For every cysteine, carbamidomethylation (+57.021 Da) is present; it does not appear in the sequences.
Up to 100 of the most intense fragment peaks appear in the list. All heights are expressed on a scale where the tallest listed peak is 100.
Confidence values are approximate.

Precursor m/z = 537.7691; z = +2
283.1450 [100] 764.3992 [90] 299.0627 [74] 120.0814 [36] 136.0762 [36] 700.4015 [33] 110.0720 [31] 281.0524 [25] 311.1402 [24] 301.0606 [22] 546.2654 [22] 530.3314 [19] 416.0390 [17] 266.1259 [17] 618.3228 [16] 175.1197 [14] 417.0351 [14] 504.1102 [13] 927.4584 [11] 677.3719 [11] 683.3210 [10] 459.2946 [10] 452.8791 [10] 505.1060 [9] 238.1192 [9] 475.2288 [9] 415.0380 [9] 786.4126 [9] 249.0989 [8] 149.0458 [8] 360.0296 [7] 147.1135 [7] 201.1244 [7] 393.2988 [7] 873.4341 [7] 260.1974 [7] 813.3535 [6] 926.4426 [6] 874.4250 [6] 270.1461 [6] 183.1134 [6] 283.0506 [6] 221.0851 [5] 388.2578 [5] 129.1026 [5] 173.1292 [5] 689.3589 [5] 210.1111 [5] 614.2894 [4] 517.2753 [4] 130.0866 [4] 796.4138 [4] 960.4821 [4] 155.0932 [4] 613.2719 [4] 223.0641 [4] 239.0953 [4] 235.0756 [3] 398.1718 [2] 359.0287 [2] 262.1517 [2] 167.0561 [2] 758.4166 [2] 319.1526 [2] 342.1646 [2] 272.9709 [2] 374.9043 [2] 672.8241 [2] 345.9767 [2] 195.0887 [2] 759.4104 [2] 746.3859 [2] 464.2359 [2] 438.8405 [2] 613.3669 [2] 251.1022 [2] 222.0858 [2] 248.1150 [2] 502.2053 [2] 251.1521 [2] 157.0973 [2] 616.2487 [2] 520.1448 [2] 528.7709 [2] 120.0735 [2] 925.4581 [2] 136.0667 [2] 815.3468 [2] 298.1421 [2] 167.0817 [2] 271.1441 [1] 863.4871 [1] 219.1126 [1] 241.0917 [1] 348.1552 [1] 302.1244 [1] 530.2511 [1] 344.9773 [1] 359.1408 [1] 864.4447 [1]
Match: FYSM[+15.9949]AAQIK
ID confidence: near certain
Modified residues: oxidation on M4
Elemental formula: C49H75N11O14S
Calculated mass: 1073.5216 Da
Bonds covered: 8 of 8
Protein: Conserved oligomeric Golgi complex subunit 1 (COG1, Q8WTW3)
Location: 114-122
Residues the ladder does not order: none
Explained peaks:
283.1450	a2
764.3992	y7
120.0814	imm. F
136.0762	imm. Y
700.4015	y7-64
311.1402	b2
530.3314	y5
927.4584	y8
677.3719	y6
459.2946	y4
147.1135	y1
260.1974	y2
388.2578	y3
129.1026	y1-18
130.0866	y1-17
398.1718	b3
746.3859	y7-18
464.2359	y8^2
613.3669	y6-64
616.2487	b5
528.7709	prec-18^2
815.3468	b7

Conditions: Organism of origin: Homo sapiens. Protease: trypsin. Precursors were fragmented using HCD.